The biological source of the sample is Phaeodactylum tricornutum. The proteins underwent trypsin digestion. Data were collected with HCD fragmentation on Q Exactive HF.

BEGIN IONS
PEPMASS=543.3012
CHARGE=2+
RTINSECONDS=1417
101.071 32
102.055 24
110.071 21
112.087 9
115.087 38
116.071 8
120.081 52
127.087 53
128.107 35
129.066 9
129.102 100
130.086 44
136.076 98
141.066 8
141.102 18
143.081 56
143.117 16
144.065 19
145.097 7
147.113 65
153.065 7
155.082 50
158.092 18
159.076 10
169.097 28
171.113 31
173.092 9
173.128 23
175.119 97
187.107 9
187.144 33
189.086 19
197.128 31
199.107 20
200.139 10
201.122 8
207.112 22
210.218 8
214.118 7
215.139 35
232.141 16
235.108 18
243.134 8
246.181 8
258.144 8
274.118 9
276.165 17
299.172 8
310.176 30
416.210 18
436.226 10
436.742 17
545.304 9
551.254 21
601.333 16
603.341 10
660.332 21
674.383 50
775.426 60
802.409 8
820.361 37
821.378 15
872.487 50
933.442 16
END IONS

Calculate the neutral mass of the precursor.
M = (m/z − 1.00728) × 2 = 1084.588 Da.

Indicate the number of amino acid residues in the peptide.
Residue count: 11.

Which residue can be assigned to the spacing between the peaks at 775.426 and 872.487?
Subtraction gives 97.061, which matches the residue mass of proline (P) (97.053).

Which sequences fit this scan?
AAAPTASEIVR
Posterior probability: 0.99
Next best: none found

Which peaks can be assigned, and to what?
imm E	102.055
imm R-NH3	112.087
a(2)	115.087
b(2)	143.081
y(1)-NH3	158.092
y(1)	175.119
b(3)	214.118
y(8)++	436.742
y(5)	603.341
y(6)	674.383
y(7)	775.426
y(8)	872.487

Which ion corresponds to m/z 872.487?
For m/z 872.487, the assignment is y(8): the last 8 residues (PTASEIVR), charge 1+.

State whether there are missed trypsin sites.
No, none.

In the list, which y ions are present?
y1, y5, y6, y7 and y8.

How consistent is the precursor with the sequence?
The error is +0.2 ppm relative to the theoretical m/z of 543.3011.